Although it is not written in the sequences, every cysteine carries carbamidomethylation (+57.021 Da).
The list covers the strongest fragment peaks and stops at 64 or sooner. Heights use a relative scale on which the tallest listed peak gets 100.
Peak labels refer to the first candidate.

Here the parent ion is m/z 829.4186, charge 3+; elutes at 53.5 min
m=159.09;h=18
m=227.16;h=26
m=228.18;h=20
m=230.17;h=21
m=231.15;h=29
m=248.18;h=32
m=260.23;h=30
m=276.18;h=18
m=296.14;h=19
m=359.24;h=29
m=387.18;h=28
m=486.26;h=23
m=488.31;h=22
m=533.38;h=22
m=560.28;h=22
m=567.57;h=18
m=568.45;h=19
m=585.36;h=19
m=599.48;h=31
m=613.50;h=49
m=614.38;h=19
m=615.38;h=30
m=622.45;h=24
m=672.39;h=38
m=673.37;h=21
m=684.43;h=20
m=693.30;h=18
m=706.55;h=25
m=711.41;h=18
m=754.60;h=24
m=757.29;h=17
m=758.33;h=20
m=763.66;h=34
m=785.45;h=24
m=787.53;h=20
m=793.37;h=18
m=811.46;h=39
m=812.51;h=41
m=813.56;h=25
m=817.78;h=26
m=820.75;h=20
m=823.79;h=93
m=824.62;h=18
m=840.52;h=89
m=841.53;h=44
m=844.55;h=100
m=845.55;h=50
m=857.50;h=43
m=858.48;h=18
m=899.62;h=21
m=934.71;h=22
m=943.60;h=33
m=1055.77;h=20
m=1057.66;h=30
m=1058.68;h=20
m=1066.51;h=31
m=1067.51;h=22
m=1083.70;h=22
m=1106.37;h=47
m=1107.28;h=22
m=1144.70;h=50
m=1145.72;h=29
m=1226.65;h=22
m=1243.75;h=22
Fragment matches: y8 = 844.55; parent-H2O^3+ = 823.79; y8 13C = 845.55; y11 = 1144.70; y20^2+ = 1106.37; b7 = 857.50; y6 = 672.39; y9 = 943.60; a2 = 248.18; b9-NH3 = 1066.51; y2 = 260.23; b5-NH3 = 615.38; y10 = 1057.66; y11 13C = 1145.72; y3 = 359.24; b12-H2O^2+ = 706.55; y12^2+ or b10^2+ = 622.45; b10-NH3 or y12-NH3 = 1226.65; b9-NH3 13C = 1067.51; y12 = 1243.75; y4 = 488.31; b9 = 1083.70; b17-H2O^2+ = 934.71; y6 13C = 673.37; b19-H2O^2+ = 1055.77; y7 = 787.53; y10 13C = 1058.68; b6-H2O = 711.41; b2 = 276.18; b7 13C = 858.48
Match: QFAERPQPECVSNVGDALEVLK [near certain, 99%]
Theoretical neutral mass: 2485.2271 Da; Bonds covered: 13 of 21; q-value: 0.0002; Source protein: Flagellar Member 7 (Tb11.01.8650, Q380Z7); Residues: 1645-1666; Taxon: Trypanosoma brucei

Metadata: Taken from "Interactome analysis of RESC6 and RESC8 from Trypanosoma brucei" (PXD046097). Origin (species): Trypanosoma brucei. Conditions of this sample: strain: procyclic form 29-13; material: mitochondrial extract; extract: streptavidin pulldown of biotinylated proteins; genotype: RESC6-TurboID, RESC14 RNAi. Proteins were subjected to digestion with trypsin. The mass spectrometer used was Orbitrap Fusion Lumos, with HCD as the fragmentation method. Fragment m/z values are accurate only to about 0.5.